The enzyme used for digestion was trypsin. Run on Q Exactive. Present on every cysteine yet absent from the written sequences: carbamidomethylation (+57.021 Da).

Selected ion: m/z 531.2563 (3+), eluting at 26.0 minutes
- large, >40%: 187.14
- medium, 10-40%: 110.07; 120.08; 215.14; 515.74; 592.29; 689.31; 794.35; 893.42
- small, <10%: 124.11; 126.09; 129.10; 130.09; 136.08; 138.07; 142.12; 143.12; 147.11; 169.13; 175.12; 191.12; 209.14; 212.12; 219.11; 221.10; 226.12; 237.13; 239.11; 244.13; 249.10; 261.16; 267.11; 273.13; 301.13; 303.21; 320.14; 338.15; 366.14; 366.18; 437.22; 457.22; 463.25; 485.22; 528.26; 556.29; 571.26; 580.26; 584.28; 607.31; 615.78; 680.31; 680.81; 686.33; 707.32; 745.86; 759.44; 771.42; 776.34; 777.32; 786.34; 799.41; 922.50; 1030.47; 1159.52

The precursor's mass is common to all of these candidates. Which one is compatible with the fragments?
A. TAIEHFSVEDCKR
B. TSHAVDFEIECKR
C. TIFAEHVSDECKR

(C)

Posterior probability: 99%
Fragment matches:
| m/z | ion |
|---|---|
| 110.07 | imm. H |
| 120.08 | imm. F |
| 175.12 | y1 |
| 187.14 | a2 |
| 191.12 | int FA-CO |
| 209.14 | int HV-CO |
| 215.14 | b2 |
| 219.11 | int FA |
| 237.13 | int HV |
| 239.11 | int EH-CO |
| 249.10 | int EH-H2O |
| 267.11 | int EH |
| 303.21 | y2 |
| 320.14 | int AEH-H2O |
| 338.15 | int AEH |
| 366.18 | int EHV |
| 437.22 | int AEHV |
| 463.25 | y3 |
| 485.22 | int FAEH |
| 515.74 | y8++ |
| 571.26 | y9-H2O++ |
| 580.26 | y9++ |
| 592.29 | y4 |
| 615.78 | y10++ |
| 680.31 | y11-H2O++ |
| 680.81 | y11-NH3++ |
| 689.31 | y11++ |
| 707.32 | y5 |
| 745.86 | y12++ |
| 776.34 | y6-H2O |
| 777.32 | y6-NH3 |
| 794.35 | y6 |
| 893.42 | y7 |
| 1030.47 | y8 |
| 1159.52 | y9 |
Another precursor seems to contribute: HYGGLTGLNK [z=2] - y1 147.11, y2 261.16, b2 301.13, b5 528.26, b7 686.33, y8 759.44, b8 799.41, y9 922.50